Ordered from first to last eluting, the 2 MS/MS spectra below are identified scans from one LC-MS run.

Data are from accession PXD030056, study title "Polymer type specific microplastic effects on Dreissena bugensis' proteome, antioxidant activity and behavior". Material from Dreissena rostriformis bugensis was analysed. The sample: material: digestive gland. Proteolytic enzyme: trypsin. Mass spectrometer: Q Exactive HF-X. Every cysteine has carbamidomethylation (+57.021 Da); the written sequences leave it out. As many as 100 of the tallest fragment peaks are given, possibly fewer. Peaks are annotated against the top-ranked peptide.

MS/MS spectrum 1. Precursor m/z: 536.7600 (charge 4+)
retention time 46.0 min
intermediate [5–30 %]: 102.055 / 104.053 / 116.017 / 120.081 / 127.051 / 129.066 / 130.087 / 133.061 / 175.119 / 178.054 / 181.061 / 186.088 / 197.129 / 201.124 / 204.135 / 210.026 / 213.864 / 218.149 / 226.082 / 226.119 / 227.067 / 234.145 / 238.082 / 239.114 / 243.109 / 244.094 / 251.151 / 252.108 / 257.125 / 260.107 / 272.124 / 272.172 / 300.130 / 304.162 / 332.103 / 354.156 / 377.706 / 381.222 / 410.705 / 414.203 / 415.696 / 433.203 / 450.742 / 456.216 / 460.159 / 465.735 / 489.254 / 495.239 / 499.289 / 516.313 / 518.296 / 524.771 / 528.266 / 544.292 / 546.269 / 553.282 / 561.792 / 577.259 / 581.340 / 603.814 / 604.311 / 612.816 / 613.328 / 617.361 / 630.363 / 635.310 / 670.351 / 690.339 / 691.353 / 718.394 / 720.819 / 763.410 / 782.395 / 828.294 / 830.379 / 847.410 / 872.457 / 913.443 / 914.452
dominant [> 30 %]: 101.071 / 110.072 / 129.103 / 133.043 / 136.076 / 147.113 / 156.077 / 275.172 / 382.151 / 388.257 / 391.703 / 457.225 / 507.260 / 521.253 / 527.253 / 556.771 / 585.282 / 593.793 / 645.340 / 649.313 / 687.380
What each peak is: 147.113 y1 | 218.149 y2 | 275.172 y3 | 388.257 y4 | 516.313 y5 | 630.363 y6 | 687.380 y7 | 847.410 y8 | 546.269 b4 | 645.340 b5 | 782.395 b6 | 391.703 b6++ | 913.443 b7 | 457.225 b7++ | 521.253 b8++ | 556.771 b9++ | 585.282 b10++ | 649.313 b11++ | 433.203 b11+++ | 129.103 y1-H2O | 130.087 y1-NH3 | 201.124 y2-NH3 | 499.289 y5-NH3 | 613.328 y6-NH3 | 670.351 y7-NH3 | 830.379 y8-NH3 | 415.696 y8-NH3++ | 528.266 b4-H2O | 581.340 b5-CH4SO | 720.819 b12-NH3++ | 129.066 internal-AG | 186.088 internal-GQ | 243.109 internal-NQ | 257.125 internal-QAG | 260.107 internal-MQ | 300.130 internal-GNQ | 332.103 internal-CGN | 460.159 internal-QCGN | 101.071 imm(Q) | 102.055 imm(E) | 104.053 imm(M) | 110.072 imm(H) | 133.043 imm(C(cam)) | 914.452 b7 isotope
Top hit: M(+15.99)REIVHMQAGQCGNQIGAK (secure, 99%)
Molecular formula: C86H146N30O28S3 | Precursor mass error: +1.1 ppm | Share of listed intensity explained: 61% | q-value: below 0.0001

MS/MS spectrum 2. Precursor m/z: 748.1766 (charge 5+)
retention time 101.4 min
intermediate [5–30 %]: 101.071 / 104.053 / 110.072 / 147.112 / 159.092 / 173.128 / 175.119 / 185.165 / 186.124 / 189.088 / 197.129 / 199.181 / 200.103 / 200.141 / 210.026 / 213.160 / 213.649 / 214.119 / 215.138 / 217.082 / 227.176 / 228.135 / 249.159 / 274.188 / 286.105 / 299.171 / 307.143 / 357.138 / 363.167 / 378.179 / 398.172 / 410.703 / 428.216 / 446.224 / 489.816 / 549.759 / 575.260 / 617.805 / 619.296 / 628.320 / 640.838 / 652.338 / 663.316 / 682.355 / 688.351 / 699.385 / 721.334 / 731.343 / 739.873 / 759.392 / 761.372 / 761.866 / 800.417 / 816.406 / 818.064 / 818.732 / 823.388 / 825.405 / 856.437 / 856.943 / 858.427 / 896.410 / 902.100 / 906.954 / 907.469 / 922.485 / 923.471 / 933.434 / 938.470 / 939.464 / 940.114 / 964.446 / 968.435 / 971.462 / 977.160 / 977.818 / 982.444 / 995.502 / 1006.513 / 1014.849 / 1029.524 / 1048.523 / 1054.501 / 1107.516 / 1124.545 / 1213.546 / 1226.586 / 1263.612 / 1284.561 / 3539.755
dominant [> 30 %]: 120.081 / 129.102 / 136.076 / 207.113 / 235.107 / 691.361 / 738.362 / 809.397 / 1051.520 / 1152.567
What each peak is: 147.112 y1 | 307.143 y2 | 378.179 y3 | 628.320 y5 | 800.417 y7 | 663.316 y11++ | 761.372 y13++ | 235.107 b2 | 398.172 b3 | 922.485 b8 | 129.102 y1-H2O | 207.113 a2 | 299.171 internal-AQV | 363.167 internal-YAQ | 101.071 imm(Q) | 110.072 imm(H) | 120.081 imm(F) | 136.076 imm(Y)
Top hit: SFYAQVIILNHPGEIKNGYAPVLDCHTAHIACK (probable, 90%)
Molecular formula: C168H258N46O47S2 | Precursor mass error: -5.0 ppm | Share of listed intensity explained: 33% | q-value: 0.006